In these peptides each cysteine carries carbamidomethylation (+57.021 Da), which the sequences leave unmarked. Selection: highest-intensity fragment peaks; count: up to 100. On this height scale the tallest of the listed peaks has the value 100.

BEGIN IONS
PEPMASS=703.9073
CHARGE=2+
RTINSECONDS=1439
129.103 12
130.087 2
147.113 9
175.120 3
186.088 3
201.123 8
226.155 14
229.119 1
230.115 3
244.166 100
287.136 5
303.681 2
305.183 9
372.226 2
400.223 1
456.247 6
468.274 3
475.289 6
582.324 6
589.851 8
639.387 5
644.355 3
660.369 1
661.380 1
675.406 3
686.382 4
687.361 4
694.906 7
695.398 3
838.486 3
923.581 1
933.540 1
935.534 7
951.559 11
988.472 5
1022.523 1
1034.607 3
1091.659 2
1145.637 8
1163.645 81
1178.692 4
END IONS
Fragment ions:
147.113  y1 +K
244.166  y2 +P
456.247  y4 +PD
1178.692  y10
589.851  y10++
639.387  y11++ +V
229.119  b2 +EV
838.486  b7
951.559  b8 +L
1163.645  b10 +PD
582.324  b10++
129.103  y1-H2O
130.087  y1-NH3
226.155  y2-H2O
935.534  y8-H2O
468.274  y8-H2O++
1145.637  b10-H2O
201.123  a2
694.906  prec-H2O++
695.398  prec-NH3++
Match: EVPKREVLPDPK
ID confidence: 99%
Mods: none | Precursor mass error: +5.1 ppm | Share of listed intensity explained: 82% | Bond coverage: 6 of 11 | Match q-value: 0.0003

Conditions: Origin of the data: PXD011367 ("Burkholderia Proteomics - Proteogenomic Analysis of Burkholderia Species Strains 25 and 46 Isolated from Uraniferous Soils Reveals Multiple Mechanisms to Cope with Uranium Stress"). Sample source (organism): Burkholderia sp. H5.7(2011). Conditions of this sample: strain: SRS-46; genome: SAMN08567954; material: cells; treatment: untreated (no uranium); dose: 0 µM uranium; time: 1 day; medium: 4 M medium with 0.04% yeast extract. The digesting enzyme was trypsin. Source instrument: Q Exactive.